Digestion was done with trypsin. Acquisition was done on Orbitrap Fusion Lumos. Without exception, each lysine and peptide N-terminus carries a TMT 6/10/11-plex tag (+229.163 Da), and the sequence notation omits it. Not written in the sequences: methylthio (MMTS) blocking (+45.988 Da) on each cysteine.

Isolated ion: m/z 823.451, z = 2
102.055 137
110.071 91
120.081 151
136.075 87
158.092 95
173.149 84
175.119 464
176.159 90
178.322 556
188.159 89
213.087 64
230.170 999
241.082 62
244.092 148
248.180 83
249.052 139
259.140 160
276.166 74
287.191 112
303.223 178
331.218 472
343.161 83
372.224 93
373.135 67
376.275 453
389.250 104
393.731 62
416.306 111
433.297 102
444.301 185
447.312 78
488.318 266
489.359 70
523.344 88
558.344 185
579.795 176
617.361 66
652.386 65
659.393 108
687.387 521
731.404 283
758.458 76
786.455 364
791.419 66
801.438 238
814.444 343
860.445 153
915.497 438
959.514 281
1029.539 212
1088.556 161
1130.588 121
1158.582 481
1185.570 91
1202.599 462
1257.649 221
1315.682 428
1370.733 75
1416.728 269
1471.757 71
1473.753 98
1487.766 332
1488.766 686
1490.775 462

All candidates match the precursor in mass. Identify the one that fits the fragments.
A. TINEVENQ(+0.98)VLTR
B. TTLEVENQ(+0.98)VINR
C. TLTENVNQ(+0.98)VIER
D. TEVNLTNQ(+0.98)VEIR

Chosen: A (TINEVENQ(+0.98)VLTR). Series b and y, matched ions: 21 for A, 4 for B, 7 for C and 7 for D.

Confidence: secure, 99%
Labelled peaks: 102.055 Imm-E, 158.092 y1-NH3, 175.119 y1, 230.170 cleaved tag, 244.092 internal NE, 259.140 y2-NH3, 276.166 y2, 303.223 a1, 331.218 b1, 343.161 internal NEV, 372.224 y3-NH3, 373.135 internal ENQ(+0.98), 389.250 y3, 416.306 a2, 444.301 b2, 488.318 y4, 558.344 b3, 617.361 y5, 659.393 a4, 687.387 b4, 731.404 y6, 758.458 a5, 786.455 b5, 814.444 p-H2O 2+, 860.445 y7, 915.497 b6, 959.514 y8, 1029.539 b7, 1088.556 y9, 1130.588 a8, 1158.582 b8, 1185.570 y10-NH3, 1202.599 y10, 1257.649 b9, 1315.682 y11, 1370.733 b10